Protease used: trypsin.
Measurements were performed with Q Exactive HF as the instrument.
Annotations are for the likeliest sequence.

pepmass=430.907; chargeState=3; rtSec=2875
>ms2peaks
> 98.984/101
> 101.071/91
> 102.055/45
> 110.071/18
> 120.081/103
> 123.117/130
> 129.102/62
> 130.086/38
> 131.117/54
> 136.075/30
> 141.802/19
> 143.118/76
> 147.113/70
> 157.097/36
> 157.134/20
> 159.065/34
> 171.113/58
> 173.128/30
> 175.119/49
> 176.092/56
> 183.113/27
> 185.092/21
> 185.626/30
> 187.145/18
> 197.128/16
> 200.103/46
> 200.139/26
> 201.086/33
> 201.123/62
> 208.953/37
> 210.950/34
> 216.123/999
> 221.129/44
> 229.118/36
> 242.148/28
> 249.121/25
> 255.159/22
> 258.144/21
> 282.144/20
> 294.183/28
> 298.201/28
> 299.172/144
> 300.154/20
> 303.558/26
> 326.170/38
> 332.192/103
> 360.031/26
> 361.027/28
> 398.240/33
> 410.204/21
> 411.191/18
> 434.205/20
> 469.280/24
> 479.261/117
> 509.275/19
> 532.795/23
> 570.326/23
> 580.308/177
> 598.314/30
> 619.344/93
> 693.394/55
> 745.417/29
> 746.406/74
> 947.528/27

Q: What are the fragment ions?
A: 101.071 Imm-Q | 102.055 Imm-E | 120.081 Imm-F | 129.102 y1-H2O+ | 130.086 y1-NH3+ | 143.118 a2+ | 147.113 y1+ | 171.113 b2+ | 258.144 y2-NH3+ | 282.144 b3-NH3+ | 299.172 b3+ | 300.154 int. VAE | 332.192 y3+ | 398.240 b4+ | 434.205 int. TFGQ | 469.280 b5+ | 479.261 y4+ | 570.326 a6+ | 580.308 y5+ | 598.314 b6+ | 693.394 y6+

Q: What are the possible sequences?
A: VAQVAEITFGQK, very high, 99%

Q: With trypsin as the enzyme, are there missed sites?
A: No site was missed.